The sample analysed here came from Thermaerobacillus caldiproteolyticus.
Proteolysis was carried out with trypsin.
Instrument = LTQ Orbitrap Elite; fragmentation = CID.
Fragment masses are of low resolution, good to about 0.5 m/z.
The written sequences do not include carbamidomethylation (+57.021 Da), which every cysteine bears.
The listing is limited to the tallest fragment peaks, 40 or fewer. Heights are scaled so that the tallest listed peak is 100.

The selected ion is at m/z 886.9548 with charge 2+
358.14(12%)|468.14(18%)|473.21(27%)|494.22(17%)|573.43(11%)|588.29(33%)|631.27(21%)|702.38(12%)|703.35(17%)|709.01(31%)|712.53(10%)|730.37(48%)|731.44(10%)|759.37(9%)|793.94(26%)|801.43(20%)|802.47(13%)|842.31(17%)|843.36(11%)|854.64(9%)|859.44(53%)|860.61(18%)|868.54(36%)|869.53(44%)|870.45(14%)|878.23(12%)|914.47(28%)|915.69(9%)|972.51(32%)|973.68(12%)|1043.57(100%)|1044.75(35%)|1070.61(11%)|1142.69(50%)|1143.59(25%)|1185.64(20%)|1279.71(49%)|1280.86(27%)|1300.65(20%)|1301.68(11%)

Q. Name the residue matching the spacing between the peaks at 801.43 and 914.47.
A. Here the gap is 113.04, a match for leucine or isoleucine (L/I) with its residue mass of 113.08.

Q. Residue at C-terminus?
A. R, arginine.

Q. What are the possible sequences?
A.
* GEGIHHVALGVDDIQGR, 99%

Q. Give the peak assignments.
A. 473.21 y4; 494.22 b5; 588.29 y5; 631.27 b6; 702.38 a7; 703.35 y6; 709.01 y13++; 730.37 b7; 731.44 b7 13C; 793.94 y15++; 801.43 b8; 802.47 y7; 859.44 y8; 860.61 y8 13C; 878.23 parent-H2O++; 914.47 b9; 972.51 y9; 973.68 y9 13C; 1043.57 y10; 1044.75 y10 13C; 1070.61 b11; 1142.69 y11; 1143.59 y11 13C; 1185.64 b12; 1279.71 y12; 1280.86 y12 13C; 1300.65 b13; 1301.68 b13 13C

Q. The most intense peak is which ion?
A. m/z 1043.57 is identified as y10, representing the last 10 residues (ALGVDDIQGR), charge 1+.

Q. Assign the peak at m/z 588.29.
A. The m/z 588.29 peak is y5, meaning the last 5 residues (DIQGR), charge 1+.